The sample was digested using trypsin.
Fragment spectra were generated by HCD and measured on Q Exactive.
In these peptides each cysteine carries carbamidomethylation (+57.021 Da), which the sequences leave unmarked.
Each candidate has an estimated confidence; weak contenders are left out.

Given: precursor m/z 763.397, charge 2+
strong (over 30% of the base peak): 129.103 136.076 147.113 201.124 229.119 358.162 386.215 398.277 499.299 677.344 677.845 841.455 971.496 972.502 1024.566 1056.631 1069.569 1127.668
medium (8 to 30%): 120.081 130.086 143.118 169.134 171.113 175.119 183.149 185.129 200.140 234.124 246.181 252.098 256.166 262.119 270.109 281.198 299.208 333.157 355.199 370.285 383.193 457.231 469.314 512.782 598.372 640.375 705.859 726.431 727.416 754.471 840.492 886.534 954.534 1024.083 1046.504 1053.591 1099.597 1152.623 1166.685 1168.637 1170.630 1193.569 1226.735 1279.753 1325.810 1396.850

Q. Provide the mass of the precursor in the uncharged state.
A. Take the m/z, subtract 1.00728, multiply what remains by 2, and you get 1524.779 Da.

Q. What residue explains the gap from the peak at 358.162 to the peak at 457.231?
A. The residue matching the gap of 99.069 is valine (V), residue mass 99.068.

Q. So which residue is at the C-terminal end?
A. Arginine, i.e. R.

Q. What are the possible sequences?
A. DLEVDLDQVLPNR
ID confidence: secure

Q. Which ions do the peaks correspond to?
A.
175.119  y1
386.215  y3
499.299  y4
598.372  y5
726.431  y6
841.455  y7
954.534  y8
1069.569  y9
1168.637  y10
229.119  b2
358.162  b3
457.231  b4
355.199  y6-NH3^2
201.124  a2
Probably mixed in: KAVVAGLDELGLLVK, 2+, precursor 762.97. Ions: y1 147.113, b2 200.140, y2 246.181, b3 299.208, b4 398.277, b5 469.314, b11 1053.591, y10 1056.631, y11 1127.668, b12 1166.685, y12 1226.735, y13 1325.810, y14 1396.850